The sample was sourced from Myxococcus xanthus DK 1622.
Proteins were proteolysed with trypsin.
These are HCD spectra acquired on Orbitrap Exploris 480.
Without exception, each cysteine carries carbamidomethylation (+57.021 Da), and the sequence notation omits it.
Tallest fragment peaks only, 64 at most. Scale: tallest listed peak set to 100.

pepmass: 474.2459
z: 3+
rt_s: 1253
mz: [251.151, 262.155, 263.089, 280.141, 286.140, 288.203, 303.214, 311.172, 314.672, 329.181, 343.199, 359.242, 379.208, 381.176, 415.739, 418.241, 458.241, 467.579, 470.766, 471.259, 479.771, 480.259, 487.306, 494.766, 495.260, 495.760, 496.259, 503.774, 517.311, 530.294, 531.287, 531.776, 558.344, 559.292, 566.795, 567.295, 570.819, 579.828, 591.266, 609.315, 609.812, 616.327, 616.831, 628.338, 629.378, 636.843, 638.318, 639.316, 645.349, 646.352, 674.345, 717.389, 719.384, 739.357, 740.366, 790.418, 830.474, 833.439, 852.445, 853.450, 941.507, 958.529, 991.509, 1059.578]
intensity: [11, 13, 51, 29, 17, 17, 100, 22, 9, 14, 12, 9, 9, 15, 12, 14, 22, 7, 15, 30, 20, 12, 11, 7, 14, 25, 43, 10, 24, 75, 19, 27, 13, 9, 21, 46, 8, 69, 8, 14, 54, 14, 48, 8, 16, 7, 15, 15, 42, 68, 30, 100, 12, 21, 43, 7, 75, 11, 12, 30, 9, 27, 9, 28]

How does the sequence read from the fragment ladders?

Precursor record: m/z 474.2459 | charge 3+ | neutral mass 1419.716 Da.

y series read C-terminus first; origin at water plus a proton (19.018):
y2 303.214: +284.196 = possibly K + R
y3 418.241: +115.027 = D
y4 517.311: +99.070 = V
y5 646.352: +129.041 = E
y6 717.389: +71.037 = A
y7 830.474: +113.085 = L/I
y8 958.529: +128.055 = Q
y9 1059.578: +101.049 = T
Delta mass, final y ion to intact peptide (MH+): 361.15 = unidentified residues

The b series is read from the N-terminus and starts from a proton (1.007):
b2 263.089: +262.082 = possibly D + F, or D + M(+15.99), or M + M
b? 591.266: +328.177 = unidentified residues

From b 263.089, y 1059.578 and the neutral mass: 99.06 = V

These singly charged ions give only part of the sequence: {262.082}VTQLAEVD{284.196}. L = Leu or Ile.

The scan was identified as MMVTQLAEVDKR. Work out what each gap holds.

- MM: calculated 262.081, observed 262.082
- KR: calculated 284.196, observed 284.196
Peptide mass: 1419.721 Da (calculated).

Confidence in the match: confident, 99%
Labelled peaks:
- 303.214: y2
- 717.389: y6
- 830.474: y7
- 530.294: y9++
- 579.828: y10++
- 646.352: y5
- 263.089: b2
- 645.349: y11++
- 471.259: y8-NH3++
- 1059.578: y9
- 958.529: y8
- 517.311: y4
- 311.172: internal VTQ-H2O
- 479.771: y8++
- 470.766: y8-H2O++
- 418.241: y3
- 329.181: internal VTQ
- 343.199: internal TQL
- 415.739: y7++
- 314.672: y5-H2O++
- 941.507: y8-NH3
- 570.819: y10-H2O++
- 591.266: b5
- 628.338: y5-H2O